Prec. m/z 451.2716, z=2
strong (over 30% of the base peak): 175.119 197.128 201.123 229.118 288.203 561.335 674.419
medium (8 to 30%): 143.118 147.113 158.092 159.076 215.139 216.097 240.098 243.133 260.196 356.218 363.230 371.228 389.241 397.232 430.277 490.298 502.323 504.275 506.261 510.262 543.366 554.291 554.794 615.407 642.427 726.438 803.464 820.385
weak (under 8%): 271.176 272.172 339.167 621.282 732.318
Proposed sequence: ASQILEIK
Match confidence: 0.99
Chemical formula: C40H72N10O13 | Matched intensity: 20% | Bond coverage: 6 of 7 | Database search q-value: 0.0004 | Species: Rattus norvegicus | Observed mass: 900.529 Da | Order not fixed by the main ion series: A1-S2
Labelled peaks: y5 = 615.407, y4 = 502.323, y2 = 260.196, y6-NH3 = 726.438, y1 = 147.113, y3-H2O = 371.228, y3 = 389.241, y6-H2O²⁺ = 363.230, b2 = 159.076

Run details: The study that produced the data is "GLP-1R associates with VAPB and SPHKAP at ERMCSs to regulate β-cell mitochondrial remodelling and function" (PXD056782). The sample is from Rattus norvegicus. The sample: material: beta cell line (insulinoma cells); extract: anti-FLAG co-immunoprecipitate, on-bead tryptic digest. The sample was digested using trypsin. Instrument: Q Exactive (fragmentation by HCD).